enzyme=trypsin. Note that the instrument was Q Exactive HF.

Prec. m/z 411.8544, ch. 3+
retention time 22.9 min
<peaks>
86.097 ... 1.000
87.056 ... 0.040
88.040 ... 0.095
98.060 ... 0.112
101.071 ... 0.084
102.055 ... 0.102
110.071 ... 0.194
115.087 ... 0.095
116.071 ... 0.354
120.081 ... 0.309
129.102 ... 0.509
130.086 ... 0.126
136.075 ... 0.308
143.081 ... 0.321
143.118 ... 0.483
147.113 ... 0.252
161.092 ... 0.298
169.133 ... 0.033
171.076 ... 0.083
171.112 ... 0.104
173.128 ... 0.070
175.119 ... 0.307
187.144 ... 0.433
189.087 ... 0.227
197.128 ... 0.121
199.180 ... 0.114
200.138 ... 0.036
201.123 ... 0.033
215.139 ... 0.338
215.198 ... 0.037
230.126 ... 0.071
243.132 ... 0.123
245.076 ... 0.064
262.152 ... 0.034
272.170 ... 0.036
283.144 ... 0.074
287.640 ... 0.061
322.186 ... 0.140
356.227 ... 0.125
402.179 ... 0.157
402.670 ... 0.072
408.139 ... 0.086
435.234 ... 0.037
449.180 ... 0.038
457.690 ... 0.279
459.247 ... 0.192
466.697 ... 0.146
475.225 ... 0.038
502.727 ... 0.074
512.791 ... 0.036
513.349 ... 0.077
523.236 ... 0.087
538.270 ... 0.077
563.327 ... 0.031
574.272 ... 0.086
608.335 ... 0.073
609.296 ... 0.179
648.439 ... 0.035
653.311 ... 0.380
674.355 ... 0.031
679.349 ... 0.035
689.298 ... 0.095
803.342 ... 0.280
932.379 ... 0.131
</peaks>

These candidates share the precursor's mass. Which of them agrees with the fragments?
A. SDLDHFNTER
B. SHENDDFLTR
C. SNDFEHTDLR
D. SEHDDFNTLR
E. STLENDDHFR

E, namely STLENDDHFR. Matched b and y ions per candidate: 1 for A, 1 for B, 1 for C, 1 for D and 13 for E.

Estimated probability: 99%
Interpreted peaks: 86.097 -> imm. L/I, 87.056 -> imm. N, 88.040 -> imm. D, 102.055 -> imm. E, 110.071 -> imm. H, 120.081 -> imm. F, 161.092 -> a(2), 171.076 -> b(2)-H2O, 175.119 -> y(1), 187.144 -> internal-TL-CO, 189.087 -> b(2), 197.128 -> internal-TL-H2O, 215.139 -> internal-TL, 230.126 -> y(3)²⁺, 243.132 -> internal-LE, 287.640 -> y(4)²⁺, 322.186 -> y(2), 402.179 -> y(6)²⁺, 457.690 -> y(7)-H2O²⁺, 459.247 -> y(3), 466.697 -> y(7)²⁺, 523.236 -> y(8)²⁺, 574.272 -> y(4), 689.298 -> y(5), 803.342 -> y(6), 932.379 -> y(7)